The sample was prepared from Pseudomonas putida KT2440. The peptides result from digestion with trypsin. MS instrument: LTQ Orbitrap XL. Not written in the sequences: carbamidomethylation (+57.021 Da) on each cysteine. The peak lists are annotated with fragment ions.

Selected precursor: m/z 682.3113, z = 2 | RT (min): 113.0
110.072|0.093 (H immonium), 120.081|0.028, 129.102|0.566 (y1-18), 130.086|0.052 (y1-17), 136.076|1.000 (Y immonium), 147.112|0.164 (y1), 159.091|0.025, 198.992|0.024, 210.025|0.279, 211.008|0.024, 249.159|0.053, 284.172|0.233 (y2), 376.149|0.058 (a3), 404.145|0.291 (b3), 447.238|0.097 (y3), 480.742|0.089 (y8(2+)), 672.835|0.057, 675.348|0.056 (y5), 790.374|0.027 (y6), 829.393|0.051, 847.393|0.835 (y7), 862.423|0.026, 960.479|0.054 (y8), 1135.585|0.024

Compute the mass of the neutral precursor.
1362.608 Da, where the mass equals 2 times (m/z − 1.00728).

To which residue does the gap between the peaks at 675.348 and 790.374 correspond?
For a gap of 115.026, the match is aspartate (D), with residue mass 115.027.

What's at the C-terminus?
The residue is lysine (K).

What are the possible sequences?
(-17.03)-QEYLGDEVYHK
Confidence: near certain
Other contenders: n/a

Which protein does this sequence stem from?
Glutamine amidotransferase, class I (PP_1842, Q88LT5), residues 201 to 211.

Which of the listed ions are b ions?
b3.

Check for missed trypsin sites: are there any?
It has none.

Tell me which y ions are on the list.
y1, y2, y3, y5, y6, y7 and y8.